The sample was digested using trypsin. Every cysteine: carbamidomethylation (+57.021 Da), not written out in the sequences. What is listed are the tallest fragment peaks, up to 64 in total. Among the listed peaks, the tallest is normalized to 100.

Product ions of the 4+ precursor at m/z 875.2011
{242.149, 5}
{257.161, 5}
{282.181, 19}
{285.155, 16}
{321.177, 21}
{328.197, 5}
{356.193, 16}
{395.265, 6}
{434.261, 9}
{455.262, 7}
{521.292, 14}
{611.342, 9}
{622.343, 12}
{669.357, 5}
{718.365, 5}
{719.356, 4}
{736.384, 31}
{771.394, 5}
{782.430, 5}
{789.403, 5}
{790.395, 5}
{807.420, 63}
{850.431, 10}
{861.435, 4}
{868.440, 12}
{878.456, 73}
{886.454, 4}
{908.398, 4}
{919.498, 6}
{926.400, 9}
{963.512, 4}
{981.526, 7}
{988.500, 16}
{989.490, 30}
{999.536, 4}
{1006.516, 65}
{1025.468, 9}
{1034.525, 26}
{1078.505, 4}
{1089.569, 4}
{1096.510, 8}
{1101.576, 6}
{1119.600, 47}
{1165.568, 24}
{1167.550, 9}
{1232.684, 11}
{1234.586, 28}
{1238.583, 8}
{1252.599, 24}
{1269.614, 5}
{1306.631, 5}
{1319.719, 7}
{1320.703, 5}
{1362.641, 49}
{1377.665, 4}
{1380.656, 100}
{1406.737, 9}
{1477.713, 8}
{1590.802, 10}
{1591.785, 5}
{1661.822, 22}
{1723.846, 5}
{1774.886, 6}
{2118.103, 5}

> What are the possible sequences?
AAAAAVDVLHDMSQPIALTDTSSLLQAANTSLSSK
Assignment confidence: very strong

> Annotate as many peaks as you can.
321.177 is y(3); 434.261 is y(4); 521.292 is y(5); 622.343 is y(6); 736.384 is y(7); 807.420 is y(8); 878.456 is y(9); 1006.516 is y(10); 1119.600 is y(11); 1232.684 is y(12); 1319.719 is y(13); 1406.737 is y(14); 285.155 is b(4); 356.193 is b(5); 455.262 is b(6); 669.357 is b(8); 919.498 is b(10); 1034.525 is b(11); 1165.568 is b(12); 1252.599 is b(13); 1380.656 is b(14); 1477.713 is b(15); 1590.802 is b(16); 1661.822 is b(17); 718.365 is y(7)-H2O; 719.356 is y(7)-NH3; 789.403 is y(8)-H2O; 790.395 is y(8)-NH3; 861.435 is y(9)-NH3; 988.500 is y(10)-H2O; 989.490 is y(10)-NH3; 1234.586 is b(13)-H2O; 1362.641 is b(14)-H2O; 257.161 is a(4); 328.197 is a(5); 242.149 is int LQ; 282.181 is int PIA; 395.265 is int PIAL; 611.342 is int PIALTD

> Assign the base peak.
m/z 1380.656 corresponds to b(14), i.e. the first 14 residues (AAAAAVDVLHDMSQ), charge 1+.